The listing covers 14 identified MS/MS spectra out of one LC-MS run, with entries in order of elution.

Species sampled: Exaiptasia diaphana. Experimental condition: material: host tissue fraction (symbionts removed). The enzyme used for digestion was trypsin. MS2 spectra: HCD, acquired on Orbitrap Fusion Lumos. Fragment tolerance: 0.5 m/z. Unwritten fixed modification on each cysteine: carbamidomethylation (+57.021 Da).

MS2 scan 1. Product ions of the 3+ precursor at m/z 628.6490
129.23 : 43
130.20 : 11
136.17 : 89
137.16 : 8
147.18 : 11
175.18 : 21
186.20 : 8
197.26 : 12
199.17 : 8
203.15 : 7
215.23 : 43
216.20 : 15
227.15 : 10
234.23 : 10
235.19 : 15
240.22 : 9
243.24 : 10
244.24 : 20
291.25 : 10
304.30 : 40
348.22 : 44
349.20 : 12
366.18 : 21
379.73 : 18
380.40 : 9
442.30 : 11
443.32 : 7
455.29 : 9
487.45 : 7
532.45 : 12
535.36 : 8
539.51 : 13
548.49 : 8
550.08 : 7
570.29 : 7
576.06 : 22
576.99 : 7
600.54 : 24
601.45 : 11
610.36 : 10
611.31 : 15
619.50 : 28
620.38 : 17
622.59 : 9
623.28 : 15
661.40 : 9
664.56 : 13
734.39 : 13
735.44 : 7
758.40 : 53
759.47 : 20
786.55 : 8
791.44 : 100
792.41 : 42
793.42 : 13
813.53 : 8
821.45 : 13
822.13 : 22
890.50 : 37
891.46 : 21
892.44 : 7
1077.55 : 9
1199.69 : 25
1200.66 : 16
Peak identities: 175.18 y1 | 304.30 y2 | 532.45 y4 | 661.40 y5 | 758.40 y6 | 379.73 y6 2+ | 487.45 y8 2+ | 1199.69 y10 | 600.54 y10 2+ | 664.56 y11 2+ | 821.45 y14 2+ | 243.24 b2 | 215.23 a2 | 759.47 y6 isotope | 1200.66 y10 isotope
Proposed peptides:
#1 EIANEKPESKPEIDER, 99%
Formula: C79H130N22O31 | Bond coverage: 9 of 15

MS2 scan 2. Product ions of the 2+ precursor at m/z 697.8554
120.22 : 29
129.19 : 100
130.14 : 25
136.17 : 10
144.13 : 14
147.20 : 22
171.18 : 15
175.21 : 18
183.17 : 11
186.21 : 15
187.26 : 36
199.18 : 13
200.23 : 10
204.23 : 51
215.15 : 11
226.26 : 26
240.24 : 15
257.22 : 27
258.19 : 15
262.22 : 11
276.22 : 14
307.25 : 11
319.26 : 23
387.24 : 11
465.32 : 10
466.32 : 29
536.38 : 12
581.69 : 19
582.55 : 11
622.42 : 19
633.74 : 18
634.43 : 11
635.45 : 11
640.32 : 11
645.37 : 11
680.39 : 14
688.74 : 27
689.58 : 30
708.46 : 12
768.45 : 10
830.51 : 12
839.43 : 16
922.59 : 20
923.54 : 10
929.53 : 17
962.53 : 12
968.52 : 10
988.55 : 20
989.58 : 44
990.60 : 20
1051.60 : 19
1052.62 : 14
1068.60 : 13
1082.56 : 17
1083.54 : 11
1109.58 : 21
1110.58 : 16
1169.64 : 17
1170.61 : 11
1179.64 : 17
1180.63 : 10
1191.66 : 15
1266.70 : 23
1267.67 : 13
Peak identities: 147.20 y1 | 204.23 y2 | 319.26 y3 | 466.32 y4 | 622.42 y6 | 1068.60 y10 | 1169.64 y11 | 1266.70 y12 | 226.26 b2 | 645.37 b6 | 830.51 b8 | 929.53 b9 | 1191.66 b11 | 129.19 y1-H2O | 186.21 y2-H2O | 187.26 y2-NH3 | 1051.60 y10-NH3 | 120.22 immonium F | 1052.62 y10-NH3 isotope | 1170.61 y11 isotope | 1267.67 y12 isotope
Proposed peptides:
#1 KPTGNFQGVFDGK, 99%
Formula: C63H95N17O19 | Bond coverage: 10 of 12

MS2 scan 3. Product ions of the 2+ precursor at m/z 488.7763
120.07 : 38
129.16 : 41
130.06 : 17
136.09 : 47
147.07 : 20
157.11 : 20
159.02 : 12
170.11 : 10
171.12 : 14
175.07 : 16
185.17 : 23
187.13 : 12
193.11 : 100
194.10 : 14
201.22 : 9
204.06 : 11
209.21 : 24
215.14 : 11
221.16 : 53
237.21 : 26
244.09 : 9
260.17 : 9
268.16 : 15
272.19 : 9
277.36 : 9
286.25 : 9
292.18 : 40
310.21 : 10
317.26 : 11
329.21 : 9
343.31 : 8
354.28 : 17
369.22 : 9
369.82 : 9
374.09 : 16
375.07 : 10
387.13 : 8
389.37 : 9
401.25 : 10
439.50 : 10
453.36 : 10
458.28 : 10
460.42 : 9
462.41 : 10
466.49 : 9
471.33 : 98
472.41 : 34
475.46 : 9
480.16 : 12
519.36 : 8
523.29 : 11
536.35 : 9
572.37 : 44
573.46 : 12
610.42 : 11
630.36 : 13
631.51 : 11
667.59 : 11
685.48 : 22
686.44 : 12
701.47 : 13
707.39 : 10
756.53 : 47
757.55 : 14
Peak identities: 147.07 y1 | 317.26 y3 | 471.33 y5 | 572.37 y6 | 685.48 y7 | 756.53 y8 | 460.42 y9 2+ | 221.16 b2 | 292.18 b3 | 129.16 y1-H2O | 187.13 y2-NH3 | 193.11 a2 | 204.06 y2 or b2-NH3 | 136.09 immonium Y | 472.41 y5 isotope | 573.46 y6 isotope | 686.44 y7 isotope | 757.55 y8 isotope
Proposed peptides:
#1 GYALTPGLGK, 99%
Formula: C45H73N11O13 | Bond coverage: 7 of 9

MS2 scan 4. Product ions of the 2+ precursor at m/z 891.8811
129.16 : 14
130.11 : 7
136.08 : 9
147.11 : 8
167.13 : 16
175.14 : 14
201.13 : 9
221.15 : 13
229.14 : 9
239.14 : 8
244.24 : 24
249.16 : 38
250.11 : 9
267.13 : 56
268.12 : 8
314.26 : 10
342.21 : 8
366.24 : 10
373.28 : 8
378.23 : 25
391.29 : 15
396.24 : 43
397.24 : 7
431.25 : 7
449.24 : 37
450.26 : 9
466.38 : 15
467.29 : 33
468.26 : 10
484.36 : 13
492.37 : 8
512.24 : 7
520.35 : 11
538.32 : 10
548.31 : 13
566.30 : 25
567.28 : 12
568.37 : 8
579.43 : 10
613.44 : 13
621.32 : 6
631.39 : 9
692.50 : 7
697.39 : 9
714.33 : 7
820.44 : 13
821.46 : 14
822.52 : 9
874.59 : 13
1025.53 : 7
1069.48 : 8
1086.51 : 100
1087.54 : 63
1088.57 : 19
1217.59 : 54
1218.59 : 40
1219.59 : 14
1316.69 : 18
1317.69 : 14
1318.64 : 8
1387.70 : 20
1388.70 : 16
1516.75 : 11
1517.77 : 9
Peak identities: 175.14 y1 | 714.33 y5 | 1086.51 y8 | 1217.59 y9 | 1316.69 y10 | 1387.70 y11 | 1516.75 y12 | 267.13 b2 | 396.24 b3 | 566.30 b5 | 697.39 b6 | 249.16 b2-H2O | 378.23 b3-H2O | 449.24 b4-H2O | 548.31 b5-H2O | 239.14 a2 | 538.32 a5 | 467.29 y3 or b4 | 1069.48 b9 or y8-NH3 | 136.08 immonium Y | 397.24 b3 isotope | 567.28 b5 isotope | 1087.54 y8 isotope | 1218.59 y9 isotope | 1317.69 y10 isotope | 1388.70 y11 isotope | 1517.77 y12 isotope
Proposed peptides:
#1 EHEAVMPFQCSYER, 99%
Formula: C76H111N21O25S2 | Bond coverage: 7 of 13

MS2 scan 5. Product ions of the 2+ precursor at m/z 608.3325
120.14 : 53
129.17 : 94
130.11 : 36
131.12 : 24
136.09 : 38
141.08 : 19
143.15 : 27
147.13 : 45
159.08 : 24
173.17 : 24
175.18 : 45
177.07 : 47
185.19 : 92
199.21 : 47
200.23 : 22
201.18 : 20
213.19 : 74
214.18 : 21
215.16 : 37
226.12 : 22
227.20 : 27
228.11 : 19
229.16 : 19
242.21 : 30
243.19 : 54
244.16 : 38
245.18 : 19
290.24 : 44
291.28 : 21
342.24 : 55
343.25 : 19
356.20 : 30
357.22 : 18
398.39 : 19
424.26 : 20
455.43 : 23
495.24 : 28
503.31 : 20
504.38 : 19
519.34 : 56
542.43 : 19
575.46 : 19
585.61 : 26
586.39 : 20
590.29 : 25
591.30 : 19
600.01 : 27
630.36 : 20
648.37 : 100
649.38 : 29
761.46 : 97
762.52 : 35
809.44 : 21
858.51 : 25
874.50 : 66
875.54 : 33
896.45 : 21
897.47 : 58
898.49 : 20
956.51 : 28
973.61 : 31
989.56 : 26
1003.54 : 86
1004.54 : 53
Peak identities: 175.18 y1 | 519.34 y5 | 648.37 y6 | 761.46 y7 | 874.50 y8 | 1003.54 y9 | 213.19 b2 | 342.24 b3 | 455.43 b4 | 630.36 y6-H2O | 185.19 a2 | 649.38 y6 isotope | 762.52 y7 isotope | 875.54 y8 isotope | 1004.54 y9 isotope
Proposed peptides:
#1 VLELIEGESAR, 99%
Formula: C52H90N14O19 | Bond coverage: 6 of 10

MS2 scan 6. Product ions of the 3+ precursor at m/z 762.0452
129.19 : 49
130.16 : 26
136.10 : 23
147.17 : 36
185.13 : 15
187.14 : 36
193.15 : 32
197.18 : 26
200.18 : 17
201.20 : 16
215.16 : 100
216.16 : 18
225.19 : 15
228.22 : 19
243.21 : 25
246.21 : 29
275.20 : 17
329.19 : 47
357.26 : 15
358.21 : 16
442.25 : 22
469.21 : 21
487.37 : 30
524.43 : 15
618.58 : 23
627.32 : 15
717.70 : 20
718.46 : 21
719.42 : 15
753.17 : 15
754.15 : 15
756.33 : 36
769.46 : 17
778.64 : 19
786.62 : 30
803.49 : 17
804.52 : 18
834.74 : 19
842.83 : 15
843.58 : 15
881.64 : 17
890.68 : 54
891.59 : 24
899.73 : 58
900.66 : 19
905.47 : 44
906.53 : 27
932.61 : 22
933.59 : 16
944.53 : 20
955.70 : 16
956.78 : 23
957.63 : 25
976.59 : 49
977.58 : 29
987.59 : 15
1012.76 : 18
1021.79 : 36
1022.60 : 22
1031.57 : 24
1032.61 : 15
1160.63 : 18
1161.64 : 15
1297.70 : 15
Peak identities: 147.17 y1 | 246.21 y2 | 487.37 y4 | 803.49 y7 | 932.61 y8 | 1031.57 y9 | 1160.63 y10 | 1297.70 y11 | 786.62 y13 2+ | 842.83 y14 2+ | 1021.79 y17 2+ | 243.21 b2 | 987.59 b8 | 627.32 b10 2+ | 129.19 y1-H2O | 228.22 y2-H2O | 225.19 b2-H2O | 469.21 b4-H2O | 618.58 b10-H2O 2+ | 215.16 a2 | 357.26 y3-NH3 or b6 2+ | 890.68 b15-H2O 2+ or y15-H2O 2+ | 899.73 y15 2+ or b15 2+ | 756.33 p-H2O 3+ | 933.59 y8 isotope | 1032.61 y9 isotope | 1161.64 y10 isotope
Proposed peptides:
#1 ELEDLLHHHEVENSDLQVK, 99%
Formula: C98H154N28O35 | Bond coverage: 11 of 18

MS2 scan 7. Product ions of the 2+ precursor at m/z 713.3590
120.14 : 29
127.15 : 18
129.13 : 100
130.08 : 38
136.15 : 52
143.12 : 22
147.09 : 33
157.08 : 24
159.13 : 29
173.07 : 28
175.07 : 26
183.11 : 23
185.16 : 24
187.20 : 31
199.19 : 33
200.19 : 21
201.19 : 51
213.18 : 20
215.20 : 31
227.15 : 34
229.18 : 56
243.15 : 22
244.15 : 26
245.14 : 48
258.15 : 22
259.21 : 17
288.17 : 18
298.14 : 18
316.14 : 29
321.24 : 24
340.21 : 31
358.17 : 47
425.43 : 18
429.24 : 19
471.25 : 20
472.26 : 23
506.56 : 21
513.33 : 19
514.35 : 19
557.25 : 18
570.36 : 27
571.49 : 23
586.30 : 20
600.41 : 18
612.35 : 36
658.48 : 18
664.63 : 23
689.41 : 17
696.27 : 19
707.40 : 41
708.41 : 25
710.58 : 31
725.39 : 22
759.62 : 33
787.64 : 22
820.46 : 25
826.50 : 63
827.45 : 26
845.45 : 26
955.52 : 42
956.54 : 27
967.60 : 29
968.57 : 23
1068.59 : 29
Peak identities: 147.09 y1 | 321.24 y3 | 612.35 y5 | 725.39 y6 | 826.50 y7 | 955.52 y8 | 1068.59 y9 | 229.18 b2 | 358.17 b3 | 471.25 b4 | 600.41 b5 | 129.13 y1-H2O | 340.21 b3-H2O | 201.19 a2 | 136.15 immonium Y | 827.45 y7 isotope | 956.54 y8 isotope
Proposed peptides:
#1 LDELETLYQSSK, 99%
Formula: C62H100N14O24 | Bond coverage: 8 of 11

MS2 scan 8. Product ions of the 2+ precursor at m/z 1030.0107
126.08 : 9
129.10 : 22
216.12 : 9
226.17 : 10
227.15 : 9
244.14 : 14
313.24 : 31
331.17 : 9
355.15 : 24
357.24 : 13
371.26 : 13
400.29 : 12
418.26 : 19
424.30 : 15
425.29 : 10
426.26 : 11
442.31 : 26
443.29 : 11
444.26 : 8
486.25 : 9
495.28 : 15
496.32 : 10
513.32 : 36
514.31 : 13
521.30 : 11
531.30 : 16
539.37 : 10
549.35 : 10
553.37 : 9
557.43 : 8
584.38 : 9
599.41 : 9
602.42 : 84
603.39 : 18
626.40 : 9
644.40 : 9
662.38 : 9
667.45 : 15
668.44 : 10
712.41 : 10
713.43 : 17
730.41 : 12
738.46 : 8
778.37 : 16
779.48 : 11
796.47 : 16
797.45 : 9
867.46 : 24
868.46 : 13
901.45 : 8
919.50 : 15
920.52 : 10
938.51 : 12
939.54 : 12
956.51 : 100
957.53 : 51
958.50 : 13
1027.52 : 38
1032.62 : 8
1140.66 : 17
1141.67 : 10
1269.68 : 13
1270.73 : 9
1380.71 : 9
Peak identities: 418.26 y4 | 602.42 y6 | 730.41 y7 | 956.51 y9 | 1027.52 y10 | 1140.66 y11 | 1269.68 y12 | 549.35 b6 | 662.38 b7 | 919.50 b9 | 1032.62 b10 | 400.29 y4-H2O | 584.38 y6-H2O | 712.41 y7-H2O | 713.43 y7-NH3 | 938.51 y9-H2O | 1380.71 y13-NH3 | 244.14 b3-H2O | 331.17 b4-H2O | 531.30 b6-H2O | 644.40 b7-H2O | 901.45 b9-H2O | 521.30 a6 | 603.39 y6 isotope | 920.52 b9 isotope | 957.53 y9 isotope | 1141.67 y11 isotope | 1270.73 y12 isotope
Proposed peptides:
#1 SSSSSLLQELAPEQPSKEAA, 90%
Formula: C86H143N23O35 | Bond coverage: 9 of 19

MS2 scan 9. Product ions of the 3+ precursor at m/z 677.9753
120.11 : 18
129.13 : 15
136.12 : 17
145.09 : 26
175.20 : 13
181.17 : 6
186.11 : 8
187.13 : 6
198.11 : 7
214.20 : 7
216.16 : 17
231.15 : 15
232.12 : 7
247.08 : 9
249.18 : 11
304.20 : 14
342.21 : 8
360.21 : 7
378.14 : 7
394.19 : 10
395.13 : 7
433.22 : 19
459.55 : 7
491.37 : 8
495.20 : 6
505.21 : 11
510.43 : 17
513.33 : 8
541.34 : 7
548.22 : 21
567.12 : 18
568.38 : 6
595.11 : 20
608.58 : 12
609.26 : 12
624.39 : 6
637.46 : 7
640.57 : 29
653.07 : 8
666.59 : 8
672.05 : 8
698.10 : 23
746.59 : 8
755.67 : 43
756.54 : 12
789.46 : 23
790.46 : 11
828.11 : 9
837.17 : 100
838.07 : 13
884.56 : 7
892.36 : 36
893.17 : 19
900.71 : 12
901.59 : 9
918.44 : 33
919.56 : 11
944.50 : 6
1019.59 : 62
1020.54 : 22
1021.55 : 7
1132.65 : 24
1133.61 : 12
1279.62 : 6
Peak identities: 175.20 y1 | 304.20 y2 | 433.22 y3 | 548.22 y4 | 789.46 y6 | 918.44 y7 | 1019.59 y8 | 510.43 y8 2+ | 1132.65 y9 | 567.12 y9 2+ | 1279.62 y10 | 640.57 y10 2+ | 698.10 y11 2+ | 755.67 y12 2+ | 837.17 y13 2+ | 944.50 y15 2+ | 145.09 b2 | 360.21 b4 | 746.59 y12-H2O 2+ | 828.11 y13-H2O 2+ | 214.20 b3-H2O | 342.21 b4-H2O | 505.21 b5-H2O | 495.20 a5 | 672.05 p-H2O 3+ | 120.11 immonium F | 136.12 immonium Y | 790.46 y6 isotope | 919.56 y7 isotope | 1020.54 y8 isotope | 1133.61 y9 isotope
Proposed peptides:
#1 SGSQYDDFLTELKDEER, 99%
Formula: C86H130N22O35 | Bond coverage: 13 of 16

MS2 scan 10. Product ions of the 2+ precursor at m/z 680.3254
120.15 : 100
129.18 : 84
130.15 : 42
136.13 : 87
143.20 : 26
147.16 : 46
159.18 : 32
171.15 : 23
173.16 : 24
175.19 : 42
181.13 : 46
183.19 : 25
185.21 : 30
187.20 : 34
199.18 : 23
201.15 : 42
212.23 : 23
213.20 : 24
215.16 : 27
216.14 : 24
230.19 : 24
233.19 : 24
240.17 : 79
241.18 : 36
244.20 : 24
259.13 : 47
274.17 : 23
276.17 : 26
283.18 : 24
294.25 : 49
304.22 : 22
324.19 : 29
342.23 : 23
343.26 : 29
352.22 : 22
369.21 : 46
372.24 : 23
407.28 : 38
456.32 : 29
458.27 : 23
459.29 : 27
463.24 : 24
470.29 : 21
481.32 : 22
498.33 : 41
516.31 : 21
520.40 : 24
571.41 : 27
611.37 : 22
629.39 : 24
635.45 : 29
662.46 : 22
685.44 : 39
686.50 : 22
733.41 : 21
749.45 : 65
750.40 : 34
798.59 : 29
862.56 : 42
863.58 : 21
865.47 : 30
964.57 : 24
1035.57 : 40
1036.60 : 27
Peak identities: 147.16 y1 | 294.25 y2 | 407.28 y3 | 520.40 y4 | 635.45 y5 | 749.45 y6 | 862.56 y7 | 240.17 b2 | 369.21 b3 | 498.33 b4 | 611.37 b5 | 129.18 y1-H2O | 276.17 y2-H2O | 352.22 b3-NH3 | 481.32 b4-NH3 | 212.23 a2 | 470.29 a4 | 750.40 y6 isotope | 863.58 y7 isotope
Proposed peptides:
#1 [Gln->pyro-Glu]-QQEEINDLLM[Oxidation]K, 99%
Formula: C57H94N14O22S | Bond coverage: 9 of 10

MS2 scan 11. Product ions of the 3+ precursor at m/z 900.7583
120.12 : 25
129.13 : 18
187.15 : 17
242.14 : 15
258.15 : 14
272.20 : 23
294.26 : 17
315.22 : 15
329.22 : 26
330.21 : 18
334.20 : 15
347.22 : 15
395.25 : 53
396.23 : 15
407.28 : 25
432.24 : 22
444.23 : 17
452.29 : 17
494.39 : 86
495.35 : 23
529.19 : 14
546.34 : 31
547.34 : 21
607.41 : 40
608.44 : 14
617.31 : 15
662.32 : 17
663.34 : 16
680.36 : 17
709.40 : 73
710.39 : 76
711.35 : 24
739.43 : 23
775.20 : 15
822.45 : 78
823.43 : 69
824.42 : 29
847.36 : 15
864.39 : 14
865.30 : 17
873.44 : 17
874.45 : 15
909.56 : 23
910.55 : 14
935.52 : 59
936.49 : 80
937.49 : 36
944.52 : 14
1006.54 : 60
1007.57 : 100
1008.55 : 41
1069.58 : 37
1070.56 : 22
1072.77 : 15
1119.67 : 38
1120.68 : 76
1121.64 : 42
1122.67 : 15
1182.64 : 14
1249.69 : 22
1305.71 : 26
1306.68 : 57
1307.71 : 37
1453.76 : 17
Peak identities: 452.29 y4 | 739.43 y7 | 909.56 y9 | 1069.58 y10 | 1182.64 y11 | 1072.77 y19 2+ | 187.15 b2 | 315.22 b3 | 444.23 b4 | 129.13 y1-H2O | 529.19 a5 | 120.12 immonium F | 910.55 y9 isotope | 1070.56 y10 isotope
Proposed peptides:
#1 ADQELTMYSHDNIICGITSVAFSK, 90%
Formula: C116H182N30O40S2 | Bond coverage: 9 of 23

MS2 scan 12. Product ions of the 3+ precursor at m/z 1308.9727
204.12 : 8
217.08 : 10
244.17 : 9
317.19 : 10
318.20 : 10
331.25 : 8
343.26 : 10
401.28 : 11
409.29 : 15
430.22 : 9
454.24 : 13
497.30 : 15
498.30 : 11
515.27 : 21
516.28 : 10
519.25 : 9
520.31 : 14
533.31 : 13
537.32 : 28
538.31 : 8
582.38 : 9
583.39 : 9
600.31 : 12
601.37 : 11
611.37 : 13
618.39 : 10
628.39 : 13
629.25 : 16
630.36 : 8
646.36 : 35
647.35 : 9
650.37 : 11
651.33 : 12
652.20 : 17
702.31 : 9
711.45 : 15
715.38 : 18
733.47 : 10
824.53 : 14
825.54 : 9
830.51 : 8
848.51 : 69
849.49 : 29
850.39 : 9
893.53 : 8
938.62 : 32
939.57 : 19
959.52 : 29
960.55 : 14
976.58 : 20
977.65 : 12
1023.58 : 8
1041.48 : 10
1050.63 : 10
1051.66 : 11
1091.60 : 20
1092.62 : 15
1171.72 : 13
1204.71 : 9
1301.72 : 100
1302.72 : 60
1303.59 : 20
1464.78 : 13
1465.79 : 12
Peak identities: 409.29 y3 | 537.32 y4 | 650.37 y5 | 848.51 y7 | 976.58 y8 | 1091.60 y9 | 1204.71 y10 | 1301.72 y11 | 1464.78 y12 | 1171.72 y21 2+ | 217.08 b2 | 318.20 b3 | 533.31 b5 | 646.36 b6 | 244.17 y2-H2O | 520.31 y4-NH3 | 830.51 y7-H2O | 959.52 y8-NH3 | 401.28 b4-H2O | 515.27 b5-H2O | 628.39 b6-H2O | 618.39 a6 | 715.38 a7 | 538.31 y4 isotope | 647.35 b6 isotope | 849.49 y7 isotope | 960.55 y8-NH3 isotope | 977.65 y8 isotope | 1092.62 y9 isotope | 1302.72 y11 isotope | 1465.79 y12 isotope
Proposed peptides:
#1 SETTNIPASIKVDLNPGSATADDYYPLDQPTIQFDK, 90%
Formula: C173H266N42O62 | Bond coverage: 14 of 35

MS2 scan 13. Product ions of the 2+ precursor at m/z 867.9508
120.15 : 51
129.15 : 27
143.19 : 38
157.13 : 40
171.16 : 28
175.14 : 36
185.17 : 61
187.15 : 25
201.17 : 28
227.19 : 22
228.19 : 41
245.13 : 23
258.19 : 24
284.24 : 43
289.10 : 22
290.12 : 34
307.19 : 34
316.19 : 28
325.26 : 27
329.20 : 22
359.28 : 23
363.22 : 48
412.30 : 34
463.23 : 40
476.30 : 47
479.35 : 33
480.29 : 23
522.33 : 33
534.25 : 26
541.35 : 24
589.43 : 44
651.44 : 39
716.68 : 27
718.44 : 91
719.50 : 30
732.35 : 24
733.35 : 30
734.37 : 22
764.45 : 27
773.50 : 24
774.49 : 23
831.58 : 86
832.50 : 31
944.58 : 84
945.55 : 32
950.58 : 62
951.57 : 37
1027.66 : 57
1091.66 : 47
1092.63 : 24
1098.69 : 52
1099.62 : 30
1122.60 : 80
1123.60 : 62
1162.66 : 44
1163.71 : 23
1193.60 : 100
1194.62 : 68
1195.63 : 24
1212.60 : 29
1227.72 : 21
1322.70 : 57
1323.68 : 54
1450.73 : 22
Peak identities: 175.14 y1 | 363.22 y3 | 476.30 y4 | 589.43 y5 | 718.44 y6 | 831.58 y7 | 944.58 y8 | 1091.66 y9 | 1162.66 y10 | 171.16 b2 | 228.19 b3 | 329.20 b4 | 157.13 y1-H2O | 258.19 y2-H2O | 143.19 a2 | 719.50 y6 isotope | 832.50 y7 isotope | 945.55 y8 isotope | 1092.63 y9 isotope | 1163.71 y10 isotope
Proposed peptides:
#1 GLGTDEAM[Oxidation]LIEILSTR, 99%
Formula: C73H127N19O27S | Bond coverage: 12 of 15

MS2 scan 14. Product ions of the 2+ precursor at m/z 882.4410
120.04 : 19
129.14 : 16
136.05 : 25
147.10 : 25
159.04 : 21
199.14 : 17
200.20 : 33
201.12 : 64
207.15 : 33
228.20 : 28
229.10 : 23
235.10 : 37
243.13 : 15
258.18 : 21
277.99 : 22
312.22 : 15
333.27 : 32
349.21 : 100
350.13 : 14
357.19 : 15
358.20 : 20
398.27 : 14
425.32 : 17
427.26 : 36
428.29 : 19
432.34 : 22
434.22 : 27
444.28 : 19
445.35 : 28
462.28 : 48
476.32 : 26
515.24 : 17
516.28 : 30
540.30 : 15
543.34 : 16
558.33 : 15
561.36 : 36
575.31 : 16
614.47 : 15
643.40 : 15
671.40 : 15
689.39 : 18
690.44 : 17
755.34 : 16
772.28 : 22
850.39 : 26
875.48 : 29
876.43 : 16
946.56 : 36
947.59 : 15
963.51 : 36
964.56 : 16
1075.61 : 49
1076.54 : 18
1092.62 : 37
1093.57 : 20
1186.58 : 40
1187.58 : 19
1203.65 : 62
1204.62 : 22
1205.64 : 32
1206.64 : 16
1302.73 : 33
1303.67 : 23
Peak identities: 147.10 y1 | 333.27 y2 | 432.34 y3 | 875.48 y6 | 946.56 y7 | 1075.61 y8 | 1203.65 y9 | 1302.73 y10 | 235.10 b2 | 349.21 b3 | 462.28 b4 | 129.14 y1-H2O | 444.28 b4-H2O | 445.35 b4-NH3 | 207.15 a2 | 434.22 a4 | 543.34 b5-H2O or y4-H2O | 561.36 y4 or b5 | 671.40 b6-H2O or y5-H2O | 689.39 y5 or b6 | 1186.58 b10-NH3 or y9-NH3 | 136.05 immonium Y | 159.04 immonium W | 350.13 b3 isotope | 876.43 y6 isotope | 947.59 y7 isotope | 1076.54 y8 isotope | 1204.62 y9 isotope | 1303.67 y10 isotope
Proposed peptides:
#1 AYNLVQEAWQEVWK, 99%
Formula: C83H118N20O23 | Bond coverage: 10 of 13